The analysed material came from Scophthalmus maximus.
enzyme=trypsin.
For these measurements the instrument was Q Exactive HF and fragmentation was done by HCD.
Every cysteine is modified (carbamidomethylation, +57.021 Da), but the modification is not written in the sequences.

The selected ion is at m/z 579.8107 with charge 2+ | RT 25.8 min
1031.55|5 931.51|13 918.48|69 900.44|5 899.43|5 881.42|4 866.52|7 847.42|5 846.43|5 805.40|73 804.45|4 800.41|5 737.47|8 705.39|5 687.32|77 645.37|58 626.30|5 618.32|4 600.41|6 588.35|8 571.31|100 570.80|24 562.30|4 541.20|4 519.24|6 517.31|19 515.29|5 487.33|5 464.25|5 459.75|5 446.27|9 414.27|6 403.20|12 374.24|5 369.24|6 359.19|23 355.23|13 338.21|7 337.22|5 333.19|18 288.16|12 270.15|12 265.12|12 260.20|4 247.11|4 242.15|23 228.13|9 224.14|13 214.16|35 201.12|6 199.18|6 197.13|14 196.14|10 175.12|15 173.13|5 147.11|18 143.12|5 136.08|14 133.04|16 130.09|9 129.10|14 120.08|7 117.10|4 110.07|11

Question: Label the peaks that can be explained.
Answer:
570.80,precursor-H2O²⁺
147.11,y1
129.10,y1-H2O
136.08,immonium Y
265.12,a2
110.07,immonium H
130.09,y1-NH3
737.47,y6
866.52,y7
600.41,y5
369.24,y6²⁺
487.33,y4
899.43,b7
374.24,y3
515.29,y8²⁺
541.20,b4-H2O
260.20,y2
881.42,b7-H2O

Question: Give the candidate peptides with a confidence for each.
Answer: EYEHLLNIK [almost certain]

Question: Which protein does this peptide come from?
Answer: Keratin 18a, tandem duplicate 2 (LOC118316378, A0A2U9BZW0), residues 361 to 369 (not unique: other genes encoding it, 1).

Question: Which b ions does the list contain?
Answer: b7.

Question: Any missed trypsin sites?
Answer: None present.